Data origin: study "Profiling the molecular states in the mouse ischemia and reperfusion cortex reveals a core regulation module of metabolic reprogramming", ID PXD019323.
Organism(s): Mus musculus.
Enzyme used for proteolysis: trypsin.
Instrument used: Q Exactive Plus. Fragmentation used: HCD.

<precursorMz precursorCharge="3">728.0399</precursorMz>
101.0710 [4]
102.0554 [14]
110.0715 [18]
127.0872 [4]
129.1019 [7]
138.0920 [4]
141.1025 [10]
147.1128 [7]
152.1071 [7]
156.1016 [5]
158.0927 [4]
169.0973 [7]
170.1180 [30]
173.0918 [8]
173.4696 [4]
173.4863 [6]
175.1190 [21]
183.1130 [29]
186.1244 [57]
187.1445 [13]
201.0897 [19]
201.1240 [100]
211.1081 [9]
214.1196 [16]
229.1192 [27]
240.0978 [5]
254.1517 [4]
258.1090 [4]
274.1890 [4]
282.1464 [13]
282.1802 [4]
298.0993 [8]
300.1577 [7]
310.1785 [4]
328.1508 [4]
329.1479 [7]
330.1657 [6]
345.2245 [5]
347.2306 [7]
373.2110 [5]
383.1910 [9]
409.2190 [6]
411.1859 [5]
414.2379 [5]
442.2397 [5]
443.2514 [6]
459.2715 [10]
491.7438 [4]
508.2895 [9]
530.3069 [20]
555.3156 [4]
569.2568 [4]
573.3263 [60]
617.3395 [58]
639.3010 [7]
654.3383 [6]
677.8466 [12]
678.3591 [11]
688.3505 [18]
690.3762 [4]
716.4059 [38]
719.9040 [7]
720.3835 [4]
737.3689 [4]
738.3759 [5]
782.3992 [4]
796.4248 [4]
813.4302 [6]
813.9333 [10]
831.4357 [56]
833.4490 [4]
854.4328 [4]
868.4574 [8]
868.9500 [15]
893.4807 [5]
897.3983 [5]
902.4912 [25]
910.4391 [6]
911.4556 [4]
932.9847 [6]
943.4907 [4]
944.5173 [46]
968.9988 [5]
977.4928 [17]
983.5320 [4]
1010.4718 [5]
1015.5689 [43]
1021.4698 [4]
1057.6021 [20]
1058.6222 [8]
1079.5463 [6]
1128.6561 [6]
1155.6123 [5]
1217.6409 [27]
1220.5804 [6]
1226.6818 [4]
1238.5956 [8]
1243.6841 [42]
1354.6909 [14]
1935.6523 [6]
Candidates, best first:
1. EVAEQGK[hydroxyisobutyryl]HC[Carbamidomethyl]ILDVSANAVR (prob. 0.90)
Precursor error: +6.0 ppm
Matched intensity: 53%
Backbone bonds with an ion: 15 of 18
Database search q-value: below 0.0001
Protein's organism: Mus musculus
Neutral mass: 2181.098 Da
Order not fixed by the main ion series: E1-V2, E4-Q5, G6-K7
What each peak is:
175.1190,y1+
274.1890,y2+
345.2245,y3+
459.2715,y4+
530.3069,y5+
617.3395,y6+
716.4059,y7+
831.4357,y8+
944.5173,y9+
1057.6021,y10+
1217.6409,y11+
1354.6909,y12+
677.8466,y12++
813.4302,y14++
977.4928,y17++
229.1192,b2+
300.1577,b3+
1238.5956,b10+
158.0927,y1-NH3+
442.2397,y4-NH3+
868.4574,y15-H2O++
868.9500,y15-NH3++
932.9847,y16-H2O++
968.9988,y17-NH3++
211.1081,b2-H2O+
282.1464,b3-H2O+
411.1859,b4-H2O+
1220.5804,b10-H2O+
910.4391,b16-H2O++
102.0554,a1+
201.1240,a2+
173.0918,internal AE-CO
201.0897,internal AE
240.0978,internal EQ-H2O
258.1090,internal EQ
298.0993,internal HC[Carbamidomethyl]
329.1479,internal AEQ
409.2190,internal GK[hydroxyisobutyryl]H
569.2568,internal GK[hydroxyisobutyryl]HC[Carbamidomethyl]
101.0710,Q immonium
110.0715,H immonium
813.9333,y14++ isotope